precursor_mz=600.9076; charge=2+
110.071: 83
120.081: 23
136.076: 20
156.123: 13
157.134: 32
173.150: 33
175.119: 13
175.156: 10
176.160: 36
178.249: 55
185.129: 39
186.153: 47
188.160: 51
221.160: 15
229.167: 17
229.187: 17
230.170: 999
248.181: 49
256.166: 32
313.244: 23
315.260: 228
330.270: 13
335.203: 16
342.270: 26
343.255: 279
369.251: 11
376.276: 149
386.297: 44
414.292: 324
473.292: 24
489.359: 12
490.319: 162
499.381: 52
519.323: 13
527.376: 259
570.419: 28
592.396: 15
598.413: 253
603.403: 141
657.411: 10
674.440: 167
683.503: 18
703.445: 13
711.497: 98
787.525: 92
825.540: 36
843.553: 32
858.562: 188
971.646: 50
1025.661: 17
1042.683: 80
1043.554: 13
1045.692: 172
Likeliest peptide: [TMT6plex]-IALALNK[TMT6plex] (possible); alternatively [TMT6plex]-LALALNK[TMT6plex] (possible)
The I/L forms fit the peaks equally well.
Peak annotations (first sequence): whole tag = 230.170; b2 = 414.292; b1 = 343.255; b3 = 527.376; b4 = 598.413; a1 = 315.260; y6 = 858.562; y4 = 674.440; y2 = 490.319; y1 = 376.276; y3 = 603.403; b5 = 711.497; y5 = 787.525; a3 = 499.381; a2 = 386.297; AL internal = 185.129; b6 = 825.540; ALA internal = 256.166; AL-CO internal = 157.134; a4 = 570.419; y2-NH3 = 473.292; a5 = 683.503; precursor-NH3^2+ = 592.396; ALAL internal = 369.251; y4-NH3 = 657.411

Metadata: Derived from Homo sapiens. The sample: material: secretome (cell culture supernatant). Digested with trypsin. Recorded on Q Exactive.